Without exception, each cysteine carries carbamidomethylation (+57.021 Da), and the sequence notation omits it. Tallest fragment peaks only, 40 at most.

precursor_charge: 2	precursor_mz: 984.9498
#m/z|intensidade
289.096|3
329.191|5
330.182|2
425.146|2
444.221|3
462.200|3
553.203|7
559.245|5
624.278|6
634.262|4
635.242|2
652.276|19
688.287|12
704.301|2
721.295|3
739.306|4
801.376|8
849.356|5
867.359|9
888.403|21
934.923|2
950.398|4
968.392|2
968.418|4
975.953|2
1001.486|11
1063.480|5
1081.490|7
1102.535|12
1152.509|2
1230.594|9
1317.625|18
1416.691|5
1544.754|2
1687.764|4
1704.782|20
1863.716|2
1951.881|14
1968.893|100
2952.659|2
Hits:
  TYCQVSQTLSLEDDPGR, firm, 99%
Mods: only the fixed ones
Molecular formula: C81H129N23O32S
Precursor error: -2.2 ppm
Share of listed intensity explained: 92%
Cleavages seen: 13 of 16
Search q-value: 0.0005
Source protein: Testis-expressed protein 101 (Tex101, Q9JMI7)
Protein positions: 26-42
Species: Mus musculus
Neutral mass: 1967.885 Da
Peptide ends: one end was not made by the enzyme
Residues the ladder does not order: T1-Y2, P15-R17
Annotated peaks:
- CQ internal, 289.10
- y(3), 329.19
- b(3), 425.15
- y(4), 444.22
- b(4), 553.20
- y(5), 559.25
- a(5), 624.28
- b(5)-18, 634.26
- b(5)-17, 635.24
- b(5), 652.28
- y(6), 688.29
- b(6)-18, 721.30
- b(6), 739.31
- y(7), 801.38
- b(7)-18, 849.36
- b(7), 867.36
- y(8), 888.40
- b(8)-18, 950.40
- b(8), 968.42
- prec-18^2, 975.95
- y(9), 1001.49
- b(9)-18, 1063.48
- b(9), 1081.49
- y(10), 1102.54
- y(11), 1230.59
- y(12), 1317.63
- y(13), 1416.69
- y(14), 1544.75
- y(15)-17, 1687.76
- y(15), 1704.78
- prec, 1968.89

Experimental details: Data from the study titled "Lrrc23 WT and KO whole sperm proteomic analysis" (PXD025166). Taxon: Mus musculus. Protease for the digest: trypsin. The instrument was timsTOF Pro.